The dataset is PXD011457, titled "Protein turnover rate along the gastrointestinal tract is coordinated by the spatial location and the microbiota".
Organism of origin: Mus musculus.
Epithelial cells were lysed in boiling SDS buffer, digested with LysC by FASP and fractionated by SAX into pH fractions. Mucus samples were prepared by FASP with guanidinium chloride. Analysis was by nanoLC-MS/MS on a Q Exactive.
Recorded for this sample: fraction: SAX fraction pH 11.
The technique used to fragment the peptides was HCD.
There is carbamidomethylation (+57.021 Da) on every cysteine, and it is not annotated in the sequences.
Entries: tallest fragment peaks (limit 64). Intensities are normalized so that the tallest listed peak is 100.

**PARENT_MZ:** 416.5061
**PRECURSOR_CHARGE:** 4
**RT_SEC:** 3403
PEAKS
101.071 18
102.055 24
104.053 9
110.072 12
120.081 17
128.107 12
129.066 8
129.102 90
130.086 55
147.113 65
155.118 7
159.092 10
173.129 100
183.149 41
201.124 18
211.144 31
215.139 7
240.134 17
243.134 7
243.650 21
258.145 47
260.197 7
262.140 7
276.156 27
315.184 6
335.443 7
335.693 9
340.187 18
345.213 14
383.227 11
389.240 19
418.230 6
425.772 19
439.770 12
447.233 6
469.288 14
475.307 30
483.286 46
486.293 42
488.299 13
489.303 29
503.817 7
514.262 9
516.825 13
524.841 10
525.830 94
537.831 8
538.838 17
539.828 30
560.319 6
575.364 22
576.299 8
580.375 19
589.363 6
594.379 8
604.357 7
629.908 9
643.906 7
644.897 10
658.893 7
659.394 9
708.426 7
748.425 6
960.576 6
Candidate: TVGIRRQPGLVPLEK 99%
Modified residues: none
Monoisotopic mass: 1661.9941 Da
Mass error: +0.7 ppm
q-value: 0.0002
Source protein: Nuclear pore complex protein Nup98-Nup96 (Nup98, Q6PFD9)
Location: 1107-1121
Order not fixed by the main ion series: T1-V2, I4-G9
Annotation: y1 = 147.113, y2 = 276.156, y3 = 389.240, y4 = 486.293, y4^2+ = 243.650, y12^3+ = 469.288, y13^3+ = 488.299, b2 = 201.124, b3 = 258.145, b9^2+ = 483.286, b10^2+ = 539.828, b11^2+ = 589.363, y1-18 = 129.102, y1-17 = 130.086, b3-18 = 240.134, a2 = 173.129, int PL-28 = 183.149, int PL = 211.144, int LE-28 = 215.139, int LE = 243.134, int PLE = 340.187, imm Q = 101.071, imm E = 102.055